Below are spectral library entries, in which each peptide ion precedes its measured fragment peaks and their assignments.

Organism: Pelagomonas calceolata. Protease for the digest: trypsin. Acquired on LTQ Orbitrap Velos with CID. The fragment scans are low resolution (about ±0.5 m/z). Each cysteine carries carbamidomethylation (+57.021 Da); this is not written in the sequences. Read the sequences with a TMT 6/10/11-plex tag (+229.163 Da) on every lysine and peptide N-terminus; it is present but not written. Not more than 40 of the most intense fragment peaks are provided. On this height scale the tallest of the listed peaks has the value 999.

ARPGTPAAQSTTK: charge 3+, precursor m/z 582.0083
230.2 170
247.1 109
374.9 133
376.3 223 y1
426.6 125
440.6 203
443.6 999
467.9 94
476.3 169 b8++
477.2 480 y2
478.1 86 y2 isotope
485.0 99
502.5 97
517.5 102
518.6 124
526.2 204
527.2 109
538.7 88
540.3 570 b9++
541.1 156
545.9 119
546.7 89
549.7 218
552.7 88
554.7 120
555.7 94
665.4 383 y4
666.5 138 y4 isotope
694.8 86
695.6 144
734.5 129
758.2 121
785.2 95
786.0 152
787.0 135
793.5 315 y5
794.5 518
795.4 252
796.4 90
951.7 106 b8
Confidence: 99%